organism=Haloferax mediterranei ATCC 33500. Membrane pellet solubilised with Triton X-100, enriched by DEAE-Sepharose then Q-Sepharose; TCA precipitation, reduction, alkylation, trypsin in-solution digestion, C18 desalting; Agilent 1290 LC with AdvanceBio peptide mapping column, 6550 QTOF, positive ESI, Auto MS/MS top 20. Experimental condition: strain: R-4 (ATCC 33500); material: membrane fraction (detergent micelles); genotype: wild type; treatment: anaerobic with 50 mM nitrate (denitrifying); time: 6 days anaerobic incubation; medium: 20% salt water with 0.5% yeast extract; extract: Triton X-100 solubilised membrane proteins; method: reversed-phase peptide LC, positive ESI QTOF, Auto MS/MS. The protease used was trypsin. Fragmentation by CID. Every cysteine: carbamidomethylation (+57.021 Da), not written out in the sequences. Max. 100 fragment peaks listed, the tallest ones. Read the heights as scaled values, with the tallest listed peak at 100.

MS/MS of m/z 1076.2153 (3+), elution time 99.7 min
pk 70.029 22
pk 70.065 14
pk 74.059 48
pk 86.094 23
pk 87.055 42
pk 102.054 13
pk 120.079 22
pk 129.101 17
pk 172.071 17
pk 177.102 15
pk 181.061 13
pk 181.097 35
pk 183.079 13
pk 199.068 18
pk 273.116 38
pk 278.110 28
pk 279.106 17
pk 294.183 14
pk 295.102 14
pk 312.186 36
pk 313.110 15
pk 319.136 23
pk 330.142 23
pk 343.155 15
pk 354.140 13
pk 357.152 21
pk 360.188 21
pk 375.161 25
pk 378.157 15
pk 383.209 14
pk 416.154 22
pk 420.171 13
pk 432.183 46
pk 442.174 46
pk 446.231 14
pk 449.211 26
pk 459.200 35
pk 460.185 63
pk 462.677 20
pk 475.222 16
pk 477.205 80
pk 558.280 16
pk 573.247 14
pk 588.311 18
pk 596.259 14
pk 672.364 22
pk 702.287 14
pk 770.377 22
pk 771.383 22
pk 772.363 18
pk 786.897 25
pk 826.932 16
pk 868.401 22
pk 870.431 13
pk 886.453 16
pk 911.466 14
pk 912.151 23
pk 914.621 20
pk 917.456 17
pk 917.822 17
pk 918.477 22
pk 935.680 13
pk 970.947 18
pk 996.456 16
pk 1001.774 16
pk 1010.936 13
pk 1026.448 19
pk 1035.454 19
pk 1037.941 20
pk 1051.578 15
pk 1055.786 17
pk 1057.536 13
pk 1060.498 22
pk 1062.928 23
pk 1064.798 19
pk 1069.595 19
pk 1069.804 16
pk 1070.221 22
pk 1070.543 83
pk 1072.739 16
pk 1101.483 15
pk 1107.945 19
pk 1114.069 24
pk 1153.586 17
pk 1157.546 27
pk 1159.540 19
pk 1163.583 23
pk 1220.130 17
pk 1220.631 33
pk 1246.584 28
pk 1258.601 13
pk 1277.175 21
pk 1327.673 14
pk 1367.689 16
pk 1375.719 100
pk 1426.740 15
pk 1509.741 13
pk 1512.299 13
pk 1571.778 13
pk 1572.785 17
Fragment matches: 588.311 y5; 1571.778 y14; 1114.069 y20++; 1163.583 y21++; 1220.130 y22++; 1375.719 y25++; 319.136 b3; 477.205 b5; 870.431 y8-H2O; 459.200 b5-H2O; 460.185 b5-NH3; 770.377 b8-H2O; 771.383 b8-NH3; 1153.586 b12-H2O; 1509.741 b15-H2O; 918.477 b18-H2O++; 177.102 a2; 449.211 a5; 1070.221 p-H2O+++; 1070.543 p-NH3+++; 273.116 NGT internal; 70.065 immonium P; 74.059 immonium T; 86.094 immonium L/I; 87.055 immonium N; 102.054 immonium E; 120.079 immonium F; 1220.631 y22++ M+1; 1572.785 y14 M+1
Leading candidate: GFNGTPTILVNGEQVKPTWDAIQTAVENAR - 60%
Precursor neutral mass: 3225.624 Da